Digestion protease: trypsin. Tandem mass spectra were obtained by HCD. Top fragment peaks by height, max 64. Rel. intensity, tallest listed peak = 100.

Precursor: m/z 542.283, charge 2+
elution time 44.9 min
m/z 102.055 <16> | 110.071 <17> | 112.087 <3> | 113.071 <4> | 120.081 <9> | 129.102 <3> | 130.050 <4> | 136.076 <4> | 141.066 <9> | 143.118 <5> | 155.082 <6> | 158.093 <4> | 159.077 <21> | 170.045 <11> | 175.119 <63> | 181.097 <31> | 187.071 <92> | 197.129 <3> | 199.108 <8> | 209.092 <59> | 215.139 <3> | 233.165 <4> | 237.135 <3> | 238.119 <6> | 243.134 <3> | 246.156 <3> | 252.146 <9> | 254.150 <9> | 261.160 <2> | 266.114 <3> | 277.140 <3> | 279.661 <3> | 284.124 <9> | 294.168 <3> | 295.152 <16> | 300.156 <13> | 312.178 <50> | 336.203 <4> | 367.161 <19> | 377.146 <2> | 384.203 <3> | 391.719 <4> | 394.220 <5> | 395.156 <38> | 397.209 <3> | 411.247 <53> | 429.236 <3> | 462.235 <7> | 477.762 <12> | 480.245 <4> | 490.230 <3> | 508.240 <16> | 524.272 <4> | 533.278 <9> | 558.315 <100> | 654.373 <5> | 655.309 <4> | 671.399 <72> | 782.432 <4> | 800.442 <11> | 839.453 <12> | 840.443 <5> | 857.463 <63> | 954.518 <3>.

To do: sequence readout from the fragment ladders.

The precursor at m/z 542.283 with charge 2+ has a neutral mass of 1082.551 Da.

We read the y series from the C-terminus, starting from water plus a proton (19.018):
y1 175.119: +156.101 = R
y2 312.178: +137.059 = H
y3 411.247: +99.069 = V
y4 558.315: +147.068 = F
y5 671.399: +113.084 = L/I
y6 800.442: +129.043 = E
y7 857.463: +57.021 = G
y8 954.518: +97.055 = P
Difference between MH+ and the last y ion: 129.04 = E

The peptide matched here is EPGELFVHR; its mass is calculated as 1082.551 Da. The mass differences alone cannot distinguish L from I.

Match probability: 99%
Identified fragments:
y1: 175.119
y2: 312.178
y3: 411.247
y4: 558.315
y4^2: 279.661
y5: 671.399
y5^2: 336.203
y6: 800.442
y7: 857.463
y7^2: 429.236
y8: 954.518
y8^2: 477.762
b3: 284.124
y1-NH3: 158.093
y2-H2O: 294.168
y2-NH3: 295.152
y3-NH3: 394.220
y5-NH3: 654.373
y6-H2O: 782.432
y6-H2O^2: 391.719
y7-H2O: 839.453
y7-NH3: 840.443
b2-H2O: 209.092
b3-H2O: 266.114
b4-H2O: 395.156
b5-H2O: 508.240
b6-H2O: 655.309
a1: 102.055
a2: 199.108
precursor-H2O^2: 533.278
internal-PG: 155.082
internal-GE-CO: 159.077
internal-GE: 187.071
internal-EL-CO: 215.139
internal-LF-CO: 233.165
internal-VH: 237.135
internal-EL: 243.134
internal-LF: 261.160
internal-GEL: 300.156
internal-FVH: 384.203
internal-PGEL: 397.209
immonium H: 110.071
immonium R-NH3: 112.087
immonium F: 120.081